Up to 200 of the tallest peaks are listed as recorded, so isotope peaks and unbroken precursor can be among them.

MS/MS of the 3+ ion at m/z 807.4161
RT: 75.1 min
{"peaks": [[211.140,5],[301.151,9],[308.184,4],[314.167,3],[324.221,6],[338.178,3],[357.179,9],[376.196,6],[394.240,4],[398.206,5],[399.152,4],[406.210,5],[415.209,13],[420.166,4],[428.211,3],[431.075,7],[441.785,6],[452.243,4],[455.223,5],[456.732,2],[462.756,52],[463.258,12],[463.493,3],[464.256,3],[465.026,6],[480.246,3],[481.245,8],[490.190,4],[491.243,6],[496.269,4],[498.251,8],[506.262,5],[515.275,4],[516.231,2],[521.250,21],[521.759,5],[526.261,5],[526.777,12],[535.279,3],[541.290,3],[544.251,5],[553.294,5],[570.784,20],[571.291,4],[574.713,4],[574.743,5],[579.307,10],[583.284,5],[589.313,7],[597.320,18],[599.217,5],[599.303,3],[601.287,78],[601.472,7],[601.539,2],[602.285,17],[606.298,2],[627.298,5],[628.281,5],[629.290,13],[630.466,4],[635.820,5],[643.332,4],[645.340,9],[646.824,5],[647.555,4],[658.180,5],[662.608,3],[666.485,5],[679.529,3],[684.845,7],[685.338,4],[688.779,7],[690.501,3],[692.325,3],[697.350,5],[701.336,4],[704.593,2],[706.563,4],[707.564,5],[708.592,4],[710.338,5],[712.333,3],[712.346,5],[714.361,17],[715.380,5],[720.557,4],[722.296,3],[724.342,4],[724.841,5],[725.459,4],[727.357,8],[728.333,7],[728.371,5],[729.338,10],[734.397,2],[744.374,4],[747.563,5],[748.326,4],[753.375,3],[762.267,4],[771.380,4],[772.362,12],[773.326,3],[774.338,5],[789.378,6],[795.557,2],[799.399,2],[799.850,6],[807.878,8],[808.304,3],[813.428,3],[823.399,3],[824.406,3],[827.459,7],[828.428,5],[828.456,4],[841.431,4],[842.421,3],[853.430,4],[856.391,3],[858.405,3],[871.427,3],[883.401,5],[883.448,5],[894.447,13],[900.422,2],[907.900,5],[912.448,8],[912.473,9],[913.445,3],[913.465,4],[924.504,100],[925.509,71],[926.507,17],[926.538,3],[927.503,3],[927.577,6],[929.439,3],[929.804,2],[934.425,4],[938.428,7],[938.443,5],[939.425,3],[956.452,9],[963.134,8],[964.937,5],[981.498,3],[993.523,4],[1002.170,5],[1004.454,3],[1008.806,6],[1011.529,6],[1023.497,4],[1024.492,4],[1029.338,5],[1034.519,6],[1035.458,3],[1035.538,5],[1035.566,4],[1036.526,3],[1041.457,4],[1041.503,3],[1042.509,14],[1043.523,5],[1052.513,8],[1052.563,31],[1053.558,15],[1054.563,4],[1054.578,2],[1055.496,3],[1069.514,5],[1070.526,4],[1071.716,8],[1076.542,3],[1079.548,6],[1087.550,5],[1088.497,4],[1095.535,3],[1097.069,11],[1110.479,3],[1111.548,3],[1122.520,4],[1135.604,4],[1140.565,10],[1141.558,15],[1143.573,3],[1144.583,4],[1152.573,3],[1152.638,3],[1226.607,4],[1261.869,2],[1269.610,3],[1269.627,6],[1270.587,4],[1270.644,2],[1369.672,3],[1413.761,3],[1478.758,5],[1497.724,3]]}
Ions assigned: 601.287: y5+ | 301.151: y5++ | 714.361: y6+ +L | 827.459: y7+ +L | 924.504: y8+ +P | 462.756: y8++ | 1052.563: y9+ +Q | 526.777: y9++ | 912.473: y16++ | 498.251: b5+ | 597.320: b6+ +V | 956.452: b9+ +EET | 1069.514: b10+ +L | 1140.565: b11+ +A | 1269.627: b12+ +E | 357.179: y3-H2O+ | 583.284: y5-H2O+ | 697.350: y6-NH3+ | 1035.538: y9-NH3+ | 1087.550: y20-H2O++ | 1152.573: y21-NH3++ | 480.246: b5-H2O+ | 579.307: b6-H2O+ | 938.443: b9-H2O+ | 314.167: int. LAE | 428.211: int. AEVQ | 463.258: y8++ isotope | 602.285: y5+ isotope | 828.456: y7+ isotope | 925.509: y8+ isotope | 926.507: y8+ 2nd isotope | 927.503: y8+ 3rd isotope | 1053.558: y9+ isotope | 1054.563: y9+ 2nd isotope | 1070.526: b10+ isotope
Top candidate: VEPATVEETLAEVQPLLPEEAR
Match probability: 0.90
Other candidates: none
PTMs: none
Elemental formula: C106H174N26O38
Intensity explained: 41%
Observed mass: 2419.226 Da
Residues the ladder does not order: V1-T5, E7-T9, P18-R22

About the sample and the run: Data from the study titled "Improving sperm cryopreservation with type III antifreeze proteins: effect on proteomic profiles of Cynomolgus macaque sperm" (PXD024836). The sample: organism: Macaca fascicularis; material: sperm. Protease: trypsin. Instrument used: timsTOF Pro.